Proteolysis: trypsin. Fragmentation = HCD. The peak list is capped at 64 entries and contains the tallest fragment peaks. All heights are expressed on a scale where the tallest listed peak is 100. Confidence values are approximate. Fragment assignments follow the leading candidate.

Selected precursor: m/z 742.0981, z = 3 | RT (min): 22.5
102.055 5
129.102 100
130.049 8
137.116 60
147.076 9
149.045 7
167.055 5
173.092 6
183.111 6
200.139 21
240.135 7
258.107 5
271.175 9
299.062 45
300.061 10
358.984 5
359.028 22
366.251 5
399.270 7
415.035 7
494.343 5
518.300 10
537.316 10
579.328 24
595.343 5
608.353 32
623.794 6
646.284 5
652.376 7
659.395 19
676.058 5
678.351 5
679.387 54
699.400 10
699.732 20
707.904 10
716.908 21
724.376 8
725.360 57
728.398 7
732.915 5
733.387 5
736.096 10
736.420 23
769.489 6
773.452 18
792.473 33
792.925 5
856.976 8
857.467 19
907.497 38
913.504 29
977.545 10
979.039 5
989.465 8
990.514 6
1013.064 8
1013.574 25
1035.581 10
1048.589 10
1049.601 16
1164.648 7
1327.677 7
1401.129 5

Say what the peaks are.
537.316 is y4 | 608.353 is y5 +A | 679.387 is y6 +A | 792.473 is y7 +I | 907.497 is y8 +D | 1035.581 is y9 +K | 518.300 is y9(2+) | 1164.648 is y10 +E | 1327.677 is y11 +Y | 728.398 is y12(2+) +K | 792.925 is y13(2+) +E | 856.976 is y14(2+) +K | 913.504 is y15(2+) +L | 977.545 is y16(2+) +K | 1013.064 is y17(2+) +A | 1048.589 is y18(2+) +A | 699.400 is y18(3+) | 200.139 is b2 +KA | 271.175 is b3 +A | 399.270 is b4 +K | 769.489 is b7 +LKE | 595.343 is b10(2+) +KYE | 659.395 is b11(2+) +K | 716.908 is b12(2+) +D | 773.452 is b13(2+) +I | 129.102 is y1-18 | 183.111 is b2-17 | 494.343 is b5-18 | 707.904 is b12-18(2+) | 736.096 is parent-18(3+) | 736.420 is parent-17(3+) | 102.055 is imm. E | 699.732 is y18(3+) 13C

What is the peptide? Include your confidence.
KAAKLKEKYEKDIAAYRAK - 0.99